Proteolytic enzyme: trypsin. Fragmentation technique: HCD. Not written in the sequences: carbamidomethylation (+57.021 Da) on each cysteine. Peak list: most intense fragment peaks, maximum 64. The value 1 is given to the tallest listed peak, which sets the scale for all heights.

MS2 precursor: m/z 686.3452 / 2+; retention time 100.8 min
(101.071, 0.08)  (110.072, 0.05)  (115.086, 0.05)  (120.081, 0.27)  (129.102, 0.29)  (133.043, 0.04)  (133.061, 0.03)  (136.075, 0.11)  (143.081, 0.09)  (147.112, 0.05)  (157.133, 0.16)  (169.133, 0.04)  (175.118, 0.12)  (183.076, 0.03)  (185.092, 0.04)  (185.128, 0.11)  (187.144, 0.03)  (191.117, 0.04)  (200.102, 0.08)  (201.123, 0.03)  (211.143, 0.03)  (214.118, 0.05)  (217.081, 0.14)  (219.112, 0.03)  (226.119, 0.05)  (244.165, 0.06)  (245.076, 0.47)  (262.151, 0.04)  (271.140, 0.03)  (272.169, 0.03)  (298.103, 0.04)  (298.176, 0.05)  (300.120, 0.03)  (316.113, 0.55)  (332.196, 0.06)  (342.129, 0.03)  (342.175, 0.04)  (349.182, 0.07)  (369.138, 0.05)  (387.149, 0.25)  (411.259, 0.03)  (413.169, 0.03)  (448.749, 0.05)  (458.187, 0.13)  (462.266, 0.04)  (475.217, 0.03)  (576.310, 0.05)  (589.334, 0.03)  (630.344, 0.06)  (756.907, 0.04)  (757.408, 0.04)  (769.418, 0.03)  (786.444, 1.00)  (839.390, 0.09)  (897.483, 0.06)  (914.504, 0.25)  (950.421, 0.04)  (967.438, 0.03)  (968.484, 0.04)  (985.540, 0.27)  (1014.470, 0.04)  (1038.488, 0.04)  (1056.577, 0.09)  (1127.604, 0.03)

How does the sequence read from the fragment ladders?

Since the precursor at m/z 686.3452 has charge 2+, its neutral mass is 1370.676 Da.

The y-ion series, read from the C-terminus, with a start of 19.018 (water plus a proton):
y1 175.118: +156.100 = R
y2 262.151: +87.033 = S
y3 349.182: +87.031 = S
y4 462.266: +113.084 = L/I
y5 576.310: +114.044 = N
y7 786.444: +210.134 = perhaps L/I + P (order unknown)
y8 914.504: +128.060 = Q
y9 985.540: +71.036 = A
y10 1056.577: +71.037 = A
y11 1127.604: +71.027 = A
From: last y ion; to: whole peptide (MH+); difference: 244.08 = perhaps D + E, or M(+15.99) + P (order unknown)

b series (read from the N-terminus; start 1.007, a proton):
b2 245.076: +244.069 = perhaps D + E, or M(+15.99) + P (order unknown)
b3 316.113: +71.037 = A
b4 387.149: +71.036 = A
b5 458.187: +71.038 = A

Partial sequence: [gap 244.069]AAAQ[gap 210.134]NLSSR. Each L may be isoleucine.

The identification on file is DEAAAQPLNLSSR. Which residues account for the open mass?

Gap 244.069 -> DE (244.070)
Gap 210.134 -> PL (210.137)
Its calculated mass is 1370.679 Da, and the precursor gives 1370.676.

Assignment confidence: 99%
Fragment annotation: {"imm Q": 101.07, "int AA-CO": 115.09, "int AA": 143.08, "y1": 175.12, "int AQ": 200.10, "int LS": 201.12, "int PL": 211.14, "int AAA": 214.12, "a2": 217.08, "int QP": 226.12, "b2": 245.08, "y2": 262.15, "int AAQ": 271.14, "b3-H2O": 298.10, "b3": 316.11, "int AAAQ": 342.18, "y3": 349.18, "b4-H2O": 369.14, "b4": 387.15, "y8-H2O(2+)": 448.75, "b5": 458.19, "y4": 462.27, "y5": 576.31, "y7-NH3": 769.42, "y7": 786.44, "y8-NH3": 897.48, "y8": 914.50, "y9": 985.54, "y10": 1056.58, "y11": 1127.60}